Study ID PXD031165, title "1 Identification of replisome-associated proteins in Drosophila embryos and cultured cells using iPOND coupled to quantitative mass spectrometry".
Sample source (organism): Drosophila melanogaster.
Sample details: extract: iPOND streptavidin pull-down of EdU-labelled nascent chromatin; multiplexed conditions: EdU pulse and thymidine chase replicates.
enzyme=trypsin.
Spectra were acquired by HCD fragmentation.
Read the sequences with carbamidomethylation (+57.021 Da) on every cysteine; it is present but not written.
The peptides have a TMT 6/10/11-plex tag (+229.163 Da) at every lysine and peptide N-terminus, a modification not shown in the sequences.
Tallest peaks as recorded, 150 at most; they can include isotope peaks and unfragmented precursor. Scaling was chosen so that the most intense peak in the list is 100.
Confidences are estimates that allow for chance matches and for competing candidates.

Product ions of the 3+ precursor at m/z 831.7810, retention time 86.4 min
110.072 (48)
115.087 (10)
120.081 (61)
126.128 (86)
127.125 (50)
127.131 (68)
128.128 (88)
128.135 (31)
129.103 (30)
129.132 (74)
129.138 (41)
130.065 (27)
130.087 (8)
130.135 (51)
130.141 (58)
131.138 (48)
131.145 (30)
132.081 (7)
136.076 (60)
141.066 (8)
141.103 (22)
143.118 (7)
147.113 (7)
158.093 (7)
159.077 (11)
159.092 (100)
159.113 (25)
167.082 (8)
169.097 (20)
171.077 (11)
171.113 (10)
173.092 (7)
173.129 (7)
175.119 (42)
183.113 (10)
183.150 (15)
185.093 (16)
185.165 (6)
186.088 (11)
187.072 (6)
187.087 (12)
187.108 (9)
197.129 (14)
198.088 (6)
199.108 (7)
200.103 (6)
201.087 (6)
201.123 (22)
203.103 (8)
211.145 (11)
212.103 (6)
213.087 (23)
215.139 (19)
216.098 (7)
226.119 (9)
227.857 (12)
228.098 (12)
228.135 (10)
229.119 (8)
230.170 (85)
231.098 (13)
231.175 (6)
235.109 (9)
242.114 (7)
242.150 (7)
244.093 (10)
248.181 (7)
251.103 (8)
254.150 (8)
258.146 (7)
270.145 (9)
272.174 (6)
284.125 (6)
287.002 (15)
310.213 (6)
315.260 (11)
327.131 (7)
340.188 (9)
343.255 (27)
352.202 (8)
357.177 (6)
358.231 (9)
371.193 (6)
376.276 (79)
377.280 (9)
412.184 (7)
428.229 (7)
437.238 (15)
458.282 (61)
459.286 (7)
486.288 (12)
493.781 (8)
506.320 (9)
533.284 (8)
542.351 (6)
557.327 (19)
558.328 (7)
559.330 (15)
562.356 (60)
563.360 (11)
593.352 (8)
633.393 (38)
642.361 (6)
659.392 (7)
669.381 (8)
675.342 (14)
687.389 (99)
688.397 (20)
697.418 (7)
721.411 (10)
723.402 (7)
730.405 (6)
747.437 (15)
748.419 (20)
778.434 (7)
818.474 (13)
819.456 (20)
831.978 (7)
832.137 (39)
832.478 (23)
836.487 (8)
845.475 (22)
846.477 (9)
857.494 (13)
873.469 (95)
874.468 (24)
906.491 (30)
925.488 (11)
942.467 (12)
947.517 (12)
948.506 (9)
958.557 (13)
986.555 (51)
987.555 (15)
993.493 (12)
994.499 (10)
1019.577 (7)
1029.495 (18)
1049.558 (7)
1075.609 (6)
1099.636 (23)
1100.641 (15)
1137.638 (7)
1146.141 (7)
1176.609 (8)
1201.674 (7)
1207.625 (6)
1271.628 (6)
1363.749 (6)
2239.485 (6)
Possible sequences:
  IN(deam)TQWLLTSGTTEANAWK	0.99
Formula: C107[13C]8H179N25[15N]2O34 | Calculated monoisotopic mass: 2492.3317 Da | Mass error: -4.2 ppm | Bond coverage: 13 of 17 | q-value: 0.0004 | Source protein: Streptavidin (P22629) | Position in protein: 128-145 | Taxon: Streptomyces avidinii
Assigned peaks: 376.28 y1 | 562.36 y2 | 633.39 y3 | 747.44 y4 | 818.47 y5 | 947.52 y6 | 343.26 b1 | 458.28 b2 | 559.33 b3 | 687.39 b4 | 873.47 b5 | 986.56 b6 | 1099.64 b7 | 730.41 y4-NH3 | 669.38 b4-H2O | 315.26 a1 | 659.39 a4 | 845.48 a5 | 958.56 a6 | 428.23 int QWL | 159.09 Imm-W | 230.17 whole tag | 126.13 reporter | 127.13 reporter | 127.13 reporter | 128.13 reporter | 128.14 reporter | 129.13 reporter | 129.14 reporter | 130.14 reporter | 130.14 reporter | 131.14 reporter | 131.15 reporter | 231.18 whole tag M+1 | 377.28 y1 M+1 | 459.29 b2 M+1 | 563.36 y2 M+1 | 688.40 b4 M+1 | 846.48 a5 M+1 | 874.47 b5 M+1 | 987.56 b6 M+1 | 1100.64 b7 M+1